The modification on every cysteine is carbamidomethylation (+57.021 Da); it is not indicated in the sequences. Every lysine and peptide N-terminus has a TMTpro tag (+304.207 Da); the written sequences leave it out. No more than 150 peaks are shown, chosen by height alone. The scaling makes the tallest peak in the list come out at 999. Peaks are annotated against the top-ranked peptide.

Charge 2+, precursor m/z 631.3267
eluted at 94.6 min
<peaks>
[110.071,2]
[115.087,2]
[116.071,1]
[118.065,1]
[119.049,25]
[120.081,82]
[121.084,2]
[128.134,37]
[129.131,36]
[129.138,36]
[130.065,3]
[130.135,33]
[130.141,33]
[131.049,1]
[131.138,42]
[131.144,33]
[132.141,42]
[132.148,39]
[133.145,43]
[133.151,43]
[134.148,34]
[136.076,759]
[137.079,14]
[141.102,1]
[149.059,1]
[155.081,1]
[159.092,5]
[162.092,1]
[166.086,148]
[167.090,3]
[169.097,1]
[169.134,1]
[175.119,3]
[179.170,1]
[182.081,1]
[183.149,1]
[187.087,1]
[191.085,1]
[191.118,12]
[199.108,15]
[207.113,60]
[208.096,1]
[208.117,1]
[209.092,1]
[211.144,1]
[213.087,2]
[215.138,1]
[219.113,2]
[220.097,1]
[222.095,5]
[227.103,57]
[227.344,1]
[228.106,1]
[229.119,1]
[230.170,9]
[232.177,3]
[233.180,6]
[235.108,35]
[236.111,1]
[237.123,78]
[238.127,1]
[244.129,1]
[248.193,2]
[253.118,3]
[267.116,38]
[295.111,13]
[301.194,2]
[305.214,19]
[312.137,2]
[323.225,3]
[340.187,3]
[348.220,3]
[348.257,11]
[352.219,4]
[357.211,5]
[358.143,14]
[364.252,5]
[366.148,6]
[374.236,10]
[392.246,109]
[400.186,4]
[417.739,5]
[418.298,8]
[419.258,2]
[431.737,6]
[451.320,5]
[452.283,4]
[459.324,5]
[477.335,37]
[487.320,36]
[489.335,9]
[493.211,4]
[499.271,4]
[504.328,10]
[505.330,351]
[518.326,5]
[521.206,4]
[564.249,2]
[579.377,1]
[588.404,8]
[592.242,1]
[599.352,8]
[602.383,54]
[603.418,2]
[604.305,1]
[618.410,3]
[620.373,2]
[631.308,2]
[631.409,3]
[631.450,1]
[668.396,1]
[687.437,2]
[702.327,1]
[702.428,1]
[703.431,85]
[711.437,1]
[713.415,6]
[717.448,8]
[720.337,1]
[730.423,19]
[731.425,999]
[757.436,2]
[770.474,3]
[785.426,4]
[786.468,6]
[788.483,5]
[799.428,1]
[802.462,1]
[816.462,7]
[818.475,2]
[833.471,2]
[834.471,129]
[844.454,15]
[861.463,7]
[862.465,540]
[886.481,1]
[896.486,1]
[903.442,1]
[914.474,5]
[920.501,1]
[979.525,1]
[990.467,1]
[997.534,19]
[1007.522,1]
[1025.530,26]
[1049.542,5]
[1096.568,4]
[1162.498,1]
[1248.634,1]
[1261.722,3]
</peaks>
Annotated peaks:
- 166.09: y1 +F
- 237.12: y2 +A
- 400.19: y3 +Y
- 392.25: b1 +S
- 505.33: b2 +L
- 602.38: b3 +P
- 731.43: b4 +E
- 862.47: b5 +M
- 1025.53: b6 +Y
- 1096.57: b7 +A
- 219.11: y2-H2O
- 487.32: b2-H2O
- 713.42: b4-H2O
- 844.45: b5-H2O
- 1007.52: b6-H2O
- 364.25: a1
- 477.34: a2
- 703.43: a4
- 834.47: a5
- 997.53: a6
- 183.15: int(LP-CO)
- 199.11: int(PE-CO)
- 207.11: int(YA-CO)
- 209.09: int(PE-H2O)
- 211.14: int(LP)
- 227.10: int(PE)
- 235.11: int(YA)
- 267.12: int(MY-CO)
- 295.11: int(MY)
- 340.19: int(LPE)
- 358.14: int(PEM)
- 366.15: int(MYA)
- 521.21: int(PEMY)
- 592.24: int(PEMYA)
- 120.08: immonium F
- 136.08: immonium Y
- 305.21: tag ion
- 128.13: reporter
- 129.13: reporter
- 129.14: reporter
- 130.14: reporter
- 130.14: reporter
- 131.14: reporter
- 131.14: reporter
- 132.14: reporter
- 132.15: reporter
- 133.15: reporter
- 133.15: reporter
- 134.15: reporter
- 121.08: immonium F isotope
- 137.08: immonium Y isotope
- 167.09: y1 isotope
- 208.12: int(YA-CO) isotope
- 228.11: int(PE) isotope
- 236.11: int(YA) isotope
- 238.13: y2 isotope
Rank 1: SLPEMYAF (prob. 99%)
Mods: only the fixed ones; Molecular formula: C53[13C]7H89N9[15N]2O16S; Error: +0.3 ppm; Bond coverage: 7 of 7; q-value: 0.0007; Protein match: Neuronal pentraxin-1 (Nptx1, P47971); Organism: Rattus norvegicus; Observed mass: 1260.639 Da; Specificity: one end was not made by the enzyme

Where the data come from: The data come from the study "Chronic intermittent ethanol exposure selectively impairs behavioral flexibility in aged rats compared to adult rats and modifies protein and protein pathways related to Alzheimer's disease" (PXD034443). Organism of origin: Rattus norvegicus. Recorded for this sample: material: hippocampus; time: aged (70 weeks old at start); tmt mix: ethanol gavage and water gavage rats; fraction: 2. The enzyme used for digestion was trypsin. Spectrometer: Q Exactive HF.